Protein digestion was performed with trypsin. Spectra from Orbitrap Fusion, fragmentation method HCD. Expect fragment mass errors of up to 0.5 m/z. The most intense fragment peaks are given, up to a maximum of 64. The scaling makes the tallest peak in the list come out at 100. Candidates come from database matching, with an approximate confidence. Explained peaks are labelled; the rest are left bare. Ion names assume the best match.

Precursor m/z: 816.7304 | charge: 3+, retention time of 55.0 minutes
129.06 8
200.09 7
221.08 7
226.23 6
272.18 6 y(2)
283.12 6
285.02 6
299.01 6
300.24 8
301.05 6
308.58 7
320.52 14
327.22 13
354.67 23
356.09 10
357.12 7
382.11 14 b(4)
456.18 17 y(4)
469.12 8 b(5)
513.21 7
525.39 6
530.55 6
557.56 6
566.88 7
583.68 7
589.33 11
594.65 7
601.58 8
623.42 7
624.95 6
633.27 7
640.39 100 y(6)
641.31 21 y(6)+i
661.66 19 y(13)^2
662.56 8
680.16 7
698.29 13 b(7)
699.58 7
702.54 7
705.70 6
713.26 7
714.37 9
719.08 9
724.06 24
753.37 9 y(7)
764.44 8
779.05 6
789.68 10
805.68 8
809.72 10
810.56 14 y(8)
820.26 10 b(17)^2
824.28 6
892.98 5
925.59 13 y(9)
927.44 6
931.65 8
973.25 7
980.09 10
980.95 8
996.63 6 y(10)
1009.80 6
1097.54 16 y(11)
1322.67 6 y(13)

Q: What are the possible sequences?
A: [-17.0265]-QAAQSQTAQTGAPQTADGIPSPSPR (confident)

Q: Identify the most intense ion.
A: For m/z 640.39, the assignment is y(6): the last 6 residues (PSPSPR), charge 1+.

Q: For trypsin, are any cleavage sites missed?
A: There are none.

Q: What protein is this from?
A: Membrane protein insertase YidC (yidC, A9W590), residues 36 to 60.